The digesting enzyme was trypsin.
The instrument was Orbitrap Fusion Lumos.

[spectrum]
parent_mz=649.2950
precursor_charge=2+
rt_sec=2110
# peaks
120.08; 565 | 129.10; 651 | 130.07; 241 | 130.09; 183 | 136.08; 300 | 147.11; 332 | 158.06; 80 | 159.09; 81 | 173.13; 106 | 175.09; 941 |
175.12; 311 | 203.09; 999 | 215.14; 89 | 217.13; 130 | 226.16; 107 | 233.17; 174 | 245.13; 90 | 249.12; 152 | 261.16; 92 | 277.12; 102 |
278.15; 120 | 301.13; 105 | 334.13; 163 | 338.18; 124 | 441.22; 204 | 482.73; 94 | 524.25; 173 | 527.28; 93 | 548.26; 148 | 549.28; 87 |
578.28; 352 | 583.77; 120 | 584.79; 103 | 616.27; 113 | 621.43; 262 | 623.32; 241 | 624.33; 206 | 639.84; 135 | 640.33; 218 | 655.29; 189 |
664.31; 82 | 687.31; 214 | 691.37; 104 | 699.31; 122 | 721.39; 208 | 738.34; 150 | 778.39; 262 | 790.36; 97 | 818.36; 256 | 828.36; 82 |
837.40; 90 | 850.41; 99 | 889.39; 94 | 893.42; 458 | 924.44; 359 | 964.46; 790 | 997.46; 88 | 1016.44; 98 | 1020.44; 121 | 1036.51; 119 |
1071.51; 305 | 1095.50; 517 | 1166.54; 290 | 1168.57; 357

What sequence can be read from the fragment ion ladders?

Since the precursor at m/z 649.2950 has charge 2+, its neutral mass is 1296.575 Da.

y series, read from the C-terminus, beginning at water plus a proton (19.018):
y1 147.11: +128.09 = K
y2 278.15: +131.04 = M
y3 441.22: +163.07 = Y
y4 578.28: +137.06 = H
y5 691.37: +113.09 = L/I
y6 778.39: +87.02 = S
y7 893.42: +115.03 = D
y8 964.46: +71.04 = A
y9 1095.50: +131.04 = M
y10 1166.54: +71.04 = A
Mass difference, last y ion to MH+: 131.04 = M

Here is the b series, read from the N-terminus and starting from a proton (1.007):
b2 203.09: +202.08 = a gap that may be A + M, or C + V, or T + T (this step gives no order)
b3 334.13: +131.04 = M
b 1020.44: +686.31 = an unassigned stretch
End of the b ladder to MH+ - H2O: 259.13 = a gap that may be K + M (this step gives no order)

Record: peptide MAMADSLHYMK, matched; mass 1296.566 Da, calculated. Caveat: nothing in these steps tells L from I.

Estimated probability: 0.99
Peak identities:
  129.10 y1-H2O
  130.09 y1-NH3
  136.08 Y immonium
  147.11 y1
  175.09 a2
  203.09 b2
  278.15 y2
  301.13 int. HY
  334.13 b3
  338.18 int. SLH
  441.22 y3
  482.73 y8^2+
  548.26 y9^2+
  578.28 y4
  583.77 y10^2+
  691.37 y5
  778.39 y6
  893.42 y7
  964.46 y8
  1020.44 b9
  1095.50 y9
  1166.54 y10